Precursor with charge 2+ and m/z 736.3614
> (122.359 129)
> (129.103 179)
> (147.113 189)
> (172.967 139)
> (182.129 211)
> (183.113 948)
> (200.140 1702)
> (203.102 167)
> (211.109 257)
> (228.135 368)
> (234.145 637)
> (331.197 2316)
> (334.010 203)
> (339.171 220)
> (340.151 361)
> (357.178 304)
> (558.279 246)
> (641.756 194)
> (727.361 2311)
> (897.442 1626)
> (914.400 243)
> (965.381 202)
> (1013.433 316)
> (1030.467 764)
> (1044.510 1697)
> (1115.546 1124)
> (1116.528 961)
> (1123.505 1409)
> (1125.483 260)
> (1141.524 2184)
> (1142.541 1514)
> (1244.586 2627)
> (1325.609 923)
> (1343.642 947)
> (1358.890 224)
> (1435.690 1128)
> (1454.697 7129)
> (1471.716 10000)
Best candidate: unidentified

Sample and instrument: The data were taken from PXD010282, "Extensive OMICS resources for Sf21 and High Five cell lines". Species in the dataset: Spodoptera frugiperda and Trichoplusia ni. Experimental condition: strain: High Five; material: cells; extract: tryptic peptides, high pH reversed-phase prefractionated; method: MaxQuant Andromeda peak list, HCD FTMS. Protease used: trypsin. Multiply charged fragments may be listed at their singly charged m/z, since the data were charge-deconvoluted.